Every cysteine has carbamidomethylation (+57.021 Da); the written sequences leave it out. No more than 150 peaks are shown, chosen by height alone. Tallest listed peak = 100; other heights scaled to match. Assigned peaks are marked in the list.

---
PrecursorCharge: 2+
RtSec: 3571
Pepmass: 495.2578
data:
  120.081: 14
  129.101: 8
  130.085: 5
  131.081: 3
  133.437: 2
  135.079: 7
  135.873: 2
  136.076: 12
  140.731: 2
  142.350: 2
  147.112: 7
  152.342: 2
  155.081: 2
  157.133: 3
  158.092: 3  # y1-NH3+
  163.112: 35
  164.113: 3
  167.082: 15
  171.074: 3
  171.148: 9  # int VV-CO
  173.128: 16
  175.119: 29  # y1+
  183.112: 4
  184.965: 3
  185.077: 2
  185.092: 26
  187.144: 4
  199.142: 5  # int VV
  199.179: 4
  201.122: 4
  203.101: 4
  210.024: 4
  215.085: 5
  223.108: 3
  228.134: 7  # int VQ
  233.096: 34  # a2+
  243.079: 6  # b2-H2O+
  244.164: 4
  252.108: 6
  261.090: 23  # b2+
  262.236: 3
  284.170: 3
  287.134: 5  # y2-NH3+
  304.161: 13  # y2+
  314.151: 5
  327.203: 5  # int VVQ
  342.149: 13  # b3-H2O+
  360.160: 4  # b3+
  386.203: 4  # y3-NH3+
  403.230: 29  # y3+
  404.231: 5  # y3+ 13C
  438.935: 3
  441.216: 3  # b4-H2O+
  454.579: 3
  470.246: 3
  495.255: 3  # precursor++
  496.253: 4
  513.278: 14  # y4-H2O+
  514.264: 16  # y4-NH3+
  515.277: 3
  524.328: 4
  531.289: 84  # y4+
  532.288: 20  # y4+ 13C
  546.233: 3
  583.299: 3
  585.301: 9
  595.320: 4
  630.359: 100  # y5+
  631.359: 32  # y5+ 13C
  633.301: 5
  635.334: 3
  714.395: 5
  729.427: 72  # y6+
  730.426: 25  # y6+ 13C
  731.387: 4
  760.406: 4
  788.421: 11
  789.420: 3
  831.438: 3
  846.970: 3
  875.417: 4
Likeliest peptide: EMVVQVER
Chance of being right: 0.99
Also possible: n/a
Molecular formula: C41H72N12O14S; Monoisotopic mass: 988.5012 Da; Error: -0.1 ppm; Bonds covered: 6 of 7; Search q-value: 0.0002

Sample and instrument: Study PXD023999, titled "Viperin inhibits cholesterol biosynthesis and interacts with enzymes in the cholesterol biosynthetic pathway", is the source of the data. The sample originates from Homo sapiens. The sample: strain: HEK293T; material: cells; genotype: 3x-FLAG empty vector; treatment: anti-FLAG pull-down; extract: anti-FLAG immunoprecipitation. The sample was digested using trypsin. Instrument used: Orbitrap Fusion. Fragmentation used: HCD.